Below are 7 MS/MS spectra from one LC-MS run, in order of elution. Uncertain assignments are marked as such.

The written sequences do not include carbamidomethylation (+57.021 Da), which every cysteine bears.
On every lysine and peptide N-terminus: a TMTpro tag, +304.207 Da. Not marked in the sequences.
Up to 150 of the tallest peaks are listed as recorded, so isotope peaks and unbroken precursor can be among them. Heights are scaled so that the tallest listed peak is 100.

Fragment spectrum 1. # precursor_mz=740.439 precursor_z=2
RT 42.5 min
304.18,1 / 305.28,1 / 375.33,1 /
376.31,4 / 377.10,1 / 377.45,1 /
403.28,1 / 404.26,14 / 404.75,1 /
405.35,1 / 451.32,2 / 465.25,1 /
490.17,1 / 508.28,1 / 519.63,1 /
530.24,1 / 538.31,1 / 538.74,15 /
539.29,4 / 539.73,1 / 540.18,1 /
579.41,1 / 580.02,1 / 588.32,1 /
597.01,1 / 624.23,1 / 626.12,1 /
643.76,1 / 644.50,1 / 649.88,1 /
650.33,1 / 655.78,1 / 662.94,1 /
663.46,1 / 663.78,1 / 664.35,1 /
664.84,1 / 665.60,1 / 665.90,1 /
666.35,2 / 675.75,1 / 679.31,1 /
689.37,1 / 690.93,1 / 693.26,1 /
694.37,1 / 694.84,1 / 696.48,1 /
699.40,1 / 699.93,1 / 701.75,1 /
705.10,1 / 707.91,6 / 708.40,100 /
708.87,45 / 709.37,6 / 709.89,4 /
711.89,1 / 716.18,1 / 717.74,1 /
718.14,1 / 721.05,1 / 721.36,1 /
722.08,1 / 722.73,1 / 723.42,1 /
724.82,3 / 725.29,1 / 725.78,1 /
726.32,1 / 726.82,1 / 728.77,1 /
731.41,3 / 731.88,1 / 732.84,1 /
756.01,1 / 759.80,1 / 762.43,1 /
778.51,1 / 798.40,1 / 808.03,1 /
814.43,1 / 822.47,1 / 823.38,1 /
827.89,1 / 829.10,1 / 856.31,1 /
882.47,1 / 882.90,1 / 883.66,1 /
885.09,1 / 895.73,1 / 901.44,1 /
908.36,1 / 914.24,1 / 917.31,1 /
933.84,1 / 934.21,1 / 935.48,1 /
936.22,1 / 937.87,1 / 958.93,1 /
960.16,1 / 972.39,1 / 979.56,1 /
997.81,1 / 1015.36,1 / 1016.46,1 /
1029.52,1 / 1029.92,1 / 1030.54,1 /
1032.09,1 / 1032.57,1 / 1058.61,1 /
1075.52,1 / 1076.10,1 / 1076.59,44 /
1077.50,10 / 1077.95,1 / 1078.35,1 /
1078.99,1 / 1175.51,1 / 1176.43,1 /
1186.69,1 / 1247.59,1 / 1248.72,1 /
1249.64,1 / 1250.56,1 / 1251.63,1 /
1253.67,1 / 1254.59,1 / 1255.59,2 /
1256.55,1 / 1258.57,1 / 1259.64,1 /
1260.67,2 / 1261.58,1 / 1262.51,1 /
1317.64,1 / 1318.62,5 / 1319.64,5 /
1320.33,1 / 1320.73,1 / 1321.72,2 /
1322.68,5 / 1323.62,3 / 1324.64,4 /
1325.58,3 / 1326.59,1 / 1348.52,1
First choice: VPPSESQK
Match confidence: medium, 75%
Labelled peaks: 1076.59 = y7 | 538.74 = y7^2 | 404.26 = b1 | 376.31 = a1 | 731.41 = parent-H2O^2 | 1077.50 = y7 isotope

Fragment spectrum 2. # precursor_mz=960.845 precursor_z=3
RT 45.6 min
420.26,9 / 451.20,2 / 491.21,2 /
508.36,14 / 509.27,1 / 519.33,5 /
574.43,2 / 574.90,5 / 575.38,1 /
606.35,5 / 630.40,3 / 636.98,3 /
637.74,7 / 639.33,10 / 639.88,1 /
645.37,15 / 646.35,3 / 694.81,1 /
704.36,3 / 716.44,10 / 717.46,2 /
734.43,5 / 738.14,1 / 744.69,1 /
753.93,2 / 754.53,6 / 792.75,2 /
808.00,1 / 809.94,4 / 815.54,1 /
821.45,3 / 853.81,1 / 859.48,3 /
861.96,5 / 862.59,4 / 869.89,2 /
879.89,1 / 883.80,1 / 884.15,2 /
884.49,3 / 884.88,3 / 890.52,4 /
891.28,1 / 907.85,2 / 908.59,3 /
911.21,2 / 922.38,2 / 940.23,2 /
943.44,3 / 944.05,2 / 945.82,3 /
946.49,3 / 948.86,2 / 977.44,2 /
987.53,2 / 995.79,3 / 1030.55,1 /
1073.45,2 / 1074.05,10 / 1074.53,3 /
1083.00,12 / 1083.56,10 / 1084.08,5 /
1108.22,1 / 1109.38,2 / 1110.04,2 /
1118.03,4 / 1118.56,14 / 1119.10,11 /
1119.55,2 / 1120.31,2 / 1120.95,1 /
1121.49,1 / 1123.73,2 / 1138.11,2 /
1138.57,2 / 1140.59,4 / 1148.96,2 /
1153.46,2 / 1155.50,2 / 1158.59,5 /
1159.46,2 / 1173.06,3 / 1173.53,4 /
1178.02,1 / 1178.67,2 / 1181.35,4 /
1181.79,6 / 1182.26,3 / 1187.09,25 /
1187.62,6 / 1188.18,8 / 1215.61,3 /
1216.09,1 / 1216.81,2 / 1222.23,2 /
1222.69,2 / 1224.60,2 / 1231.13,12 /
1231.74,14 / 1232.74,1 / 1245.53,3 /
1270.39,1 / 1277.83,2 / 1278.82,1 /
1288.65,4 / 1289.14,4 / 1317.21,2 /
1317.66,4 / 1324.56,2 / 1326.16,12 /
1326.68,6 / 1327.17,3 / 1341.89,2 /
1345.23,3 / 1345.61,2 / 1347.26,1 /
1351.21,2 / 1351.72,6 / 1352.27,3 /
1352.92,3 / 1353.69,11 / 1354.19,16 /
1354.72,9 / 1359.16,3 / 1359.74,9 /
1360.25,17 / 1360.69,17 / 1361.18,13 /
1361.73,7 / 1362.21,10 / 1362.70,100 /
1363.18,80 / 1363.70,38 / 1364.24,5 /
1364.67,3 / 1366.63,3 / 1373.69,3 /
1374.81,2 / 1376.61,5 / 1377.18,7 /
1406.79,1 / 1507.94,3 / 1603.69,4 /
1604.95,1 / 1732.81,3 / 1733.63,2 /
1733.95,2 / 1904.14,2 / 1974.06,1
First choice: DVSQSSSYSQTEEKAHGK
Match confidence: high, 99%
Labelled peaks: 451.20 = y1 | 508.36 = y2 | 645.37 = y3 | 716.44 = y4 | 639.33 = y6^2 | 1507.94 = y8 | 861.96 = y10^2 | 943.44 = y11^2 | 1181.79 = y16^2 | 1231.13 = y17^2 | 420.26 = b1 | 519.33 = b2 | 606.35 = b3 | 734.43 = b4 | 821.45 = b5 | 908.59 = b6 | 1158.59 = b8 | 1245.53 = b9 | 1373.69 = b10 | 1603.69 = b12 | 1732.81 = b13 | 1083.00 = b14^2 | 1118.56 = b15^2 | 1187.09 = b16^2 | 1215.61 = b17^2 | 890.52 = b6-H2O | 1140.59 = b8-H2O | 1074.05 = y14^2 or b14-H2O^2 | 509.27 = y2 isotope | 646.35 = y3 isotope | 1159.46 = b8 isotope | 1374.81 = b10 isotope | 1733.63 = b13 isotope

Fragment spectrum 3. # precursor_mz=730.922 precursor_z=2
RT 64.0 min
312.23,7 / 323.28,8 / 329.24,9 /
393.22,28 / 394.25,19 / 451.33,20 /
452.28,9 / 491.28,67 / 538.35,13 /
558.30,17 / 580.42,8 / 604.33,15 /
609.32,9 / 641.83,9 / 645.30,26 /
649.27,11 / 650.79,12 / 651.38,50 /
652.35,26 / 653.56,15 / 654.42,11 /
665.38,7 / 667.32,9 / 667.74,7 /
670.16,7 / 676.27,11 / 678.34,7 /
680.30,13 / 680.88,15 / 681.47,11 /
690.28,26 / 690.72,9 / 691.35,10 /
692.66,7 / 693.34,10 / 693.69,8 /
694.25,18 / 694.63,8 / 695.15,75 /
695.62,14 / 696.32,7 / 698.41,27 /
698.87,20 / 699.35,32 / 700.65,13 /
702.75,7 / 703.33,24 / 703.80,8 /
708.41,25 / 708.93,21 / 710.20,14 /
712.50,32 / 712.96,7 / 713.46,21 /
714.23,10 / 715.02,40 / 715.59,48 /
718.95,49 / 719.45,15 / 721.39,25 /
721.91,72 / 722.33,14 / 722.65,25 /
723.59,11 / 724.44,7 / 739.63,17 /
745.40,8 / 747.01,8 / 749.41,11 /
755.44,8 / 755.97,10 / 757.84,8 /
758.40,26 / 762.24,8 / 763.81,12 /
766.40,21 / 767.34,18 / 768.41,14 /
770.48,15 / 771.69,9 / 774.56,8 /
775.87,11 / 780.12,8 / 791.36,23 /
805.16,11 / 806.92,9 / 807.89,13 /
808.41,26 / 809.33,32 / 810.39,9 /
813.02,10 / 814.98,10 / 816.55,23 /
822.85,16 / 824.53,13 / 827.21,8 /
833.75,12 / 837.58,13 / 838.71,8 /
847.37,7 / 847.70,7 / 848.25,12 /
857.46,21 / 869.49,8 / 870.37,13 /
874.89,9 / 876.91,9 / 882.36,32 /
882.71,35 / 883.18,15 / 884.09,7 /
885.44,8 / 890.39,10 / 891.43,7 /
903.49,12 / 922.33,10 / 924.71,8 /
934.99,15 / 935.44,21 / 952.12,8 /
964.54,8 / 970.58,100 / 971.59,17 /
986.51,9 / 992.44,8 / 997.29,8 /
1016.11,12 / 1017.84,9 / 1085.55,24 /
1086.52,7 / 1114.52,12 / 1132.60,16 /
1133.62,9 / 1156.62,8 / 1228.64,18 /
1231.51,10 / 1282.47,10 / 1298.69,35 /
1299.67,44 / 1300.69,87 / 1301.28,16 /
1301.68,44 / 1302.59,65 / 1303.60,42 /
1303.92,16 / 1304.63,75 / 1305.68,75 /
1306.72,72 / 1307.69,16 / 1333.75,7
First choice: ADLVLSTQPGR
Match confidence: fairly high, 90%
Labelled peaks: 329.24 = y3 | 558.30 = y5 | 645.30 = y6 | 323.28 = y6^2 | 758.40 = y7 | 857.46 = y8 | 970.58 = y9 | 1085.55 = y10 | 491.28 = b2 | 604.33 = b3 | 703.33 = b4 | 816.55 = b5 | 903.49 = b6 | 1132.60 = b8 | 312.23 = y3-NH3 | 885.44 = b6-H2O | 986.51 = b7-H2O | 721.91 = parent-H2O^2 | 971.59 = y9 isotope | 1086.52 = y10 isotope | 1133.62 = b8 isotope

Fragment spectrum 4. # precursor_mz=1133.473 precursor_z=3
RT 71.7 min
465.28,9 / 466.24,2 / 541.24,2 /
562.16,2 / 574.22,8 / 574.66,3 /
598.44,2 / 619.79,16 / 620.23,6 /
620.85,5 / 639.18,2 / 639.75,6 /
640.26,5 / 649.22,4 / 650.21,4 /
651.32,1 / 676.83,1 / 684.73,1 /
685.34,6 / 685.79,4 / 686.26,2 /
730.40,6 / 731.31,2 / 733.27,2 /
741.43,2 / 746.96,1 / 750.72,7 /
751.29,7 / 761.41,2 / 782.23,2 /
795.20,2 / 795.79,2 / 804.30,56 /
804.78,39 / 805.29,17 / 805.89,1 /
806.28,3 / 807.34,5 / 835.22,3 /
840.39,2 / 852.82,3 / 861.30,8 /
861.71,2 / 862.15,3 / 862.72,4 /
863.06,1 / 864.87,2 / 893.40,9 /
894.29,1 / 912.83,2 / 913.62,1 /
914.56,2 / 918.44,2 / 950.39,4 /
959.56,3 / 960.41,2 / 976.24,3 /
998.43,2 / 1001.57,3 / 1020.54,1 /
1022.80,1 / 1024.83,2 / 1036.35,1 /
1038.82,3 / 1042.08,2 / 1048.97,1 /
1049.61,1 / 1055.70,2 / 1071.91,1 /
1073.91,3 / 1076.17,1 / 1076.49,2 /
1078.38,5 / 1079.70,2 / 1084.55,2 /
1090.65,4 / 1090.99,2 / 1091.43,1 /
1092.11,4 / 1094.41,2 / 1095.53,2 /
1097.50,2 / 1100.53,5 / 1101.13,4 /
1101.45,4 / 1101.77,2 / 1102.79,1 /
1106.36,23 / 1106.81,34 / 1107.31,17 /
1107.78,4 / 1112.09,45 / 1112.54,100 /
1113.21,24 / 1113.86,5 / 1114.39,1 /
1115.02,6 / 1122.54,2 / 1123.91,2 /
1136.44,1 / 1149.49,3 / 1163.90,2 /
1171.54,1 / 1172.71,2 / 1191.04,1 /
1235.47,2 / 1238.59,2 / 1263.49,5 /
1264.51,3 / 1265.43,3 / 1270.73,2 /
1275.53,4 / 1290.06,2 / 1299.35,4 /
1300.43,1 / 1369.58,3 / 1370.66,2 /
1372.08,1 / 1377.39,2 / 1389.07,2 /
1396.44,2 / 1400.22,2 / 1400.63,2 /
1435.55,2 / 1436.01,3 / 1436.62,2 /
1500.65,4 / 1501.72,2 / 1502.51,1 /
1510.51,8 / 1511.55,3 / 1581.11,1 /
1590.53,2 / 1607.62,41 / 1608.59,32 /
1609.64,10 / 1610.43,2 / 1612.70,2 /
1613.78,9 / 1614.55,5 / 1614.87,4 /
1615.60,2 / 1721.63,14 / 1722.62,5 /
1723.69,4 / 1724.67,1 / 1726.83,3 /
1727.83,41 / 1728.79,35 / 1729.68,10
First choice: CPPAYGQCMMLNPPNYCEM[+15.9949]DGQCER
Match confidence: fairly high, 90%
Labelled peaks: 649.22 = y5 | 465.28 = b1 | 730.40 = b4 | 619.79 = b8^2 | 1369.58 = b9 | 1500.65 = b10 | 1613.78 = b11 | 1727.83 = b12 | 574.22 = y4-H2O | 466.24 = b1 isotope | 731.31 = b4 isotope | 1501.72 = b10 isotope | 1728.79 = b12 isotope

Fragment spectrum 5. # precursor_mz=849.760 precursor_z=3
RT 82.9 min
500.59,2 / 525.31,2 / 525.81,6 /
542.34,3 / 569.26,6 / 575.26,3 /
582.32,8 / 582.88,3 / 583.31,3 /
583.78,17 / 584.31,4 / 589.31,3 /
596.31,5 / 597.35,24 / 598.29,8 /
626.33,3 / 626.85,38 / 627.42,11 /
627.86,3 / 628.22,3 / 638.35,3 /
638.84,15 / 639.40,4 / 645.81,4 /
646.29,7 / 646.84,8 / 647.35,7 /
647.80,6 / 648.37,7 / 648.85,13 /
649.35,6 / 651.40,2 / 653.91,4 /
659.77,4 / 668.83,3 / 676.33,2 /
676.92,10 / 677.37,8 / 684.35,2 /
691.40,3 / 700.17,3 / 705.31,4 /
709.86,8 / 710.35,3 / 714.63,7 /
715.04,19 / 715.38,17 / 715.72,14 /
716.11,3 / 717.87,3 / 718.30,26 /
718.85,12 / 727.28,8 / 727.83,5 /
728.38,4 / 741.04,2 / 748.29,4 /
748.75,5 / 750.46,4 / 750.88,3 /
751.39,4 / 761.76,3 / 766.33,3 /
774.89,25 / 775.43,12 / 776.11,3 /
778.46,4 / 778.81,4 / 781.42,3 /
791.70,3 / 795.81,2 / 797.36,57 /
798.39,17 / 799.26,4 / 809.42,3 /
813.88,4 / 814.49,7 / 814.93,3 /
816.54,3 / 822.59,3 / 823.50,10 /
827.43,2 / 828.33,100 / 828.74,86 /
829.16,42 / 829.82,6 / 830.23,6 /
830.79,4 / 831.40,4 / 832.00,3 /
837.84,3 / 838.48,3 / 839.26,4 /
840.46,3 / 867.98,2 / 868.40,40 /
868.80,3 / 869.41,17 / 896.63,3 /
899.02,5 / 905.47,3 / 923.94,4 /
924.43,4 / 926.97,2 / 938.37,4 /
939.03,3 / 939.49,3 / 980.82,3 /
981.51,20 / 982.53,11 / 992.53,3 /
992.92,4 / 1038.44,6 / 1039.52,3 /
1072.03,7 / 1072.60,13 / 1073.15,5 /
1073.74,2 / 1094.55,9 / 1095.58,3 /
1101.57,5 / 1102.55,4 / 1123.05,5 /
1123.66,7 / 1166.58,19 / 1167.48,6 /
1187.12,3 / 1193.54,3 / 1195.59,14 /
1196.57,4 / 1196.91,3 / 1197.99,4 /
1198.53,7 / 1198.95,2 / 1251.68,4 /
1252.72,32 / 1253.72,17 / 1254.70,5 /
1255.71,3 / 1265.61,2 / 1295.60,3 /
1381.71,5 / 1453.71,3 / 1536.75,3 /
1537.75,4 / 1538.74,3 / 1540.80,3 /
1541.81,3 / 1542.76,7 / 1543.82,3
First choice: YEPETNQWTLIAPMHEQR
Match confidence: high, 99%
Labelled peaks: 797.36 = y6 | 868.40 = y7 | 981.51 = y8 | 1094.55 = y9 | 1195.59 = y10 | 1381.71 = y11 | 597.35 = b2 | 823.50 = b4 | 1038.44 = b6 | 1166.58 = b7 | 583.78 = b7^2 | 676.92 = b8^2 | 1453.71 = b9 | 727.28 = b9^2 | 718.30 = b9-H2O^2 | 774.89 = b10-H2O^2 | 798.39 = y6 isotope | 982.53 = y8 isotope | 1039.52 = b6 isotope | 1095.58 = y9 isotope | 1167.48 = b7 isotope | 1196.57 = y10 isotope

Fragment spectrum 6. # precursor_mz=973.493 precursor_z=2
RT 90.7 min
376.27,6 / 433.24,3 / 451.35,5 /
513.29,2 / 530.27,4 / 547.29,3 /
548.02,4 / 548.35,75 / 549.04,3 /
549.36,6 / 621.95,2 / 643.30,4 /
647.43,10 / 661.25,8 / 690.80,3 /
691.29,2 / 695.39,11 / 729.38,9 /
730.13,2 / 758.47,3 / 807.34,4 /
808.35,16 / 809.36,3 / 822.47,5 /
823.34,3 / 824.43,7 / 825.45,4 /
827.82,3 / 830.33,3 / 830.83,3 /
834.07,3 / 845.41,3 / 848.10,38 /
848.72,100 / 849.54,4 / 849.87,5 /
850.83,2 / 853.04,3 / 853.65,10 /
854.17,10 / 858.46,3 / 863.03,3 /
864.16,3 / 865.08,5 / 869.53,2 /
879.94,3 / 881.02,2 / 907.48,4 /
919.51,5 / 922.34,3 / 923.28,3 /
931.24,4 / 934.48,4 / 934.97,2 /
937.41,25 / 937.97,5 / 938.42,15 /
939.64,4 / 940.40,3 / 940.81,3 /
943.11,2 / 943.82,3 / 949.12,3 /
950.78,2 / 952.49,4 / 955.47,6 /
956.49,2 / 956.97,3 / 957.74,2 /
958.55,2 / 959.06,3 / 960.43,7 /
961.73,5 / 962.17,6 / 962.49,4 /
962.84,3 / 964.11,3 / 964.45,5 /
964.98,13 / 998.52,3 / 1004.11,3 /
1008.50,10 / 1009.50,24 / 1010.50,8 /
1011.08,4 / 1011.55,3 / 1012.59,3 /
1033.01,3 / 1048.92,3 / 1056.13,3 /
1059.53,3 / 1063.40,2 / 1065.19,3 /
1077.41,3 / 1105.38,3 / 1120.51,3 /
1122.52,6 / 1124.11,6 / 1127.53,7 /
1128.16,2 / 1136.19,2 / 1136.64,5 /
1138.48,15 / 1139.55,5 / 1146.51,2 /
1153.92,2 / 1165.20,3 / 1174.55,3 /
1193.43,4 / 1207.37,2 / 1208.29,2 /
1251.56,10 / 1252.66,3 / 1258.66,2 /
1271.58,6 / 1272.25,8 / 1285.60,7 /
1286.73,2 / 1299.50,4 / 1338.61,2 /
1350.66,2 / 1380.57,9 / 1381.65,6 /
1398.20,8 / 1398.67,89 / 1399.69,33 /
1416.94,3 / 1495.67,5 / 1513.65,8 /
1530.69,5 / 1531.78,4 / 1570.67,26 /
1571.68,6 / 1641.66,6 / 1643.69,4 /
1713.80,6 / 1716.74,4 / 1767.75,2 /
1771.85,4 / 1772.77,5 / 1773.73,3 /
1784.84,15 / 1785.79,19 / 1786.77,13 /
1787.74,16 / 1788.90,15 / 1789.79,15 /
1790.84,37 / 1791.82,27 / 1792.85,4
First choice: AGDFLEANYMNLQR
Match confidence: high, 99%
Labelled peaks: 661.25 = y5 | 824.43 = y6 | 938.42 = y7 | 1009.50 = y8 | 1138.48 = y9 | 1251.56 = y10 | 1398.67 = y11 | 1570.67 = y13 | 376.27 = b1 | 433.24 = b2 | 548.35 = b3 | 695.39 = b4 | 808.35 = b5 | 937.41 = b6 | 1008.50 = b7 | 1122.52 = b8 | 1285.60 = b9 | 1530.69 = b11 | 1643.69 = b12 | 1771.85 = b13 | 513.29 = y4-NH3 | 643.30 = y5-H2O | 807.34 = y6-NH3 | 1120.51 = y9-H2O | 1380.57 = y11-H2O | 1495.67 = y12-H2O | 919.51 = b6-H2O | 809.36 = b5 isotope | 825.45 = y6 isotope | 1010.50 = y8 isotope | 1139.55 = y9 isotope | 1252.66 = y10 isotope | 1286.73 = b9 isotope | 1399.69 = y11 isotope | 1531.78 = b11 isotope | 1571.68 = y13 isotope | 1772.77 = b13 isotope

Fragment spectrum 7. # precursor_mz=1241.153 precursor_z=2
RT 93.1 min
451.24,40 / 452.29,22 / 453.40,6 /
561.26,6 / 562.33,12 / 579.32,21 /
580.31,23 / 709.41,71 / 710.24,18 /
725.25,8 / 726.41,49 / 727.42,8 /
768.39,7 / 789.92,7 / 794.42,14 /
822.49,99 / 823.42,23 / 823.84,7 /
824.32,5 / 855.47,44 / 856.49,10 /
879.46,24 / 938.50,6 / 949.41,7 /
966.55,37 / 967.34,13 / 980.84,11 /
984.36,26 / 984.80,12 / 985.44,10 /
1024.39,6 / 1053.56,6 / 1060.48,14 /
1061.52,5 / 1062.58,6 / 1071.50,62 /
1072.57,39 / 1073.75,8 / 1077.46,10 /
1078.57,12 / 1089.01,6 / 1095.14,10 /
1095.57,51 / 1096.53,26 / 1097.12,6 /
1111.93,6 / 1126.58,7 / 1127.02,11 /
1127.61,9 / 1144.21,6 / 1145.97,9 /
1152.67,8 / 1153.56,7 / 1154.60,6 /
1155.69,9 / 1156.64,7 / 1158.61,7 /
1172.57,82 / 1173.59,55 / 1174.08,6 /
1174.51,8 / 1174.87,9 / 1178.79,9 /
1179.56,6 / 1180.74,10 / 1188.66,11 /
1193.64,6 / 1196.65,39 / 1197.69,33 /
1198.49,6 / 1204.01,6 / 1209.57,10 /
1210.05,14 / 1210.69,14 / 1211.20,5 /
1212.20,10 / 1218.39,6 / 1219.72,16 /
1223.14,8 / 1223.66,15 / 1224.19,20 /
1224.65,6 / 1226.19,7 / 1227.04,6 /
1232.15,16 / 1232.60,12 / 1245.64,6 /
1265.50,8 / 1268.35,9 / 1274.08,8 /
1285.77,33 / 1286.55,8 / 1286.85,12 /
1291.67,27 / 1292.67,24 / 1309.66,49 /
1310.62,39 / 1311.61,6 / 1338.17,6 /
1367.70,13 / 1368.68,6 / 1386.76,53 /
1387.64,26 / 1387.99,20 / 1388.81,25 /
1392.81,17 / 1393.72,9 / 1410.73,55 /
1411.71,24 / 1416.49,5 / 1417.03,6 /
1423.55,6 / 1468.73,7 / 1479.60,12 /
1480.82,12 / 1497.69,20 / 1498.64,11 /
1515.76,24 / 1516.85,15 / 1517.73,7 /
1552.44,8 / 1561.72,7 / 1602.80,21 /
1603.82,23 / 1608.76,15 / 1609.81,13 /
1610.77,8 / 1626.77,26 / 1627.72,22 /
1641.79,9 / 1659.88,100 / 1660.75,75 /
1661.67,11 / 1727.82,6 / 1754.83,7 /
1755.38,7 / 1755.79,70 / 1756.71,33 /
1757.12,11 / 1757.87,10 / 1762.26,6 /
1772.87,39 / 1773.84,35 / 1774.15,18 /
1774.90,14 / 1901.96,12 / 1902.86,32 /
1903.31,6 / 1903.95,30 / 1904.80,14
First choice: FQELGSETLTSEEFQK
Match confidence: high, 99%
Labelled peaks: 451.24 = y1 | 579.32 = y2 | 726.41 = y3 | 855.47 = y4 | 1071.50 = y6 | 1172.57 = y7 | 1285.77 = y8 | 1386.76 = y9 | 1515.76 = y10 | 1602.80 = y11 | 1659.88 = y12 | 1772.87 = y13 | 1901.96 = y14 | 452.29 = b1 | 580.31 = b2 | 709.41 = b3 | 822.49 = b4 | 879.46 = b5 | 966.55 = b6 | 1095.57 = b7 | 1196.65 = b8 | 1309.66 = b9 | 1410.73 = b10 | 1497.69 = b11 | 1626.77 = b12 | 1755.79 = b13 | 1902.86 = b14 | 561.26 = y2-H2O | 1053.56 = y6-H2O | 1641.79 = y12-H2O | 1754.83 = y13-H2O | 949.41 = b6-NH3 | 1077.46 = b7-H2O | 1078.57 = b7-NH3 | 1291.67 = b9-H2O | 1392.81 = b10-H2O | 1608.76 = b12-H2O | 794.42 = a4 | 938.50 = a6 | 1727.82 = a13 | 562.33 = b2-H2O or y2-NH3 | 1232.15 = parent-H2O^2 | 453.40 = b1 isotope | 710.24 = b3 isotope | 727.42 = y3 isotope | 823.42 = b4 isotope | 856.49 = y4 isotope | 1072.57 = y6 isotope | 1096.53 = b7 isotope | 1173.59 = y7 isotope | 1197.69 = b8 isotope | 1310.62 = b9 isotope | 1387.64 = y9 isotope | 1411.71 = b10 isotope | 1498.64 = b11 isotope | 1516.85 = y10 isotope | 1603.82 = y11 isotope | 1627.72 = b12 isotope | 1660.75 = y12 isotope | 1756.71 = b13 isotope | 1773.84 = y13 isotope

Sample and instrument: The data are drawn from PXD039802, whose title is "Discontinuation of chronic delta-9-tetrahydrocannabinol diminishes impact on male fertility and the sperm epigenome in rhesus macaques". Sample species: Macaca mulatta. Conditions of this sample: run type: fraction series; material: seminal fluid; mixed conditions: pre-THC, moderate THC, heavy THC and post-discontinuation samples plus pooled reference. Enzymatic digestion was performed using trypsin. The data come from Orbitrap Fusion. Fragment tolerance: 0.5 m/z.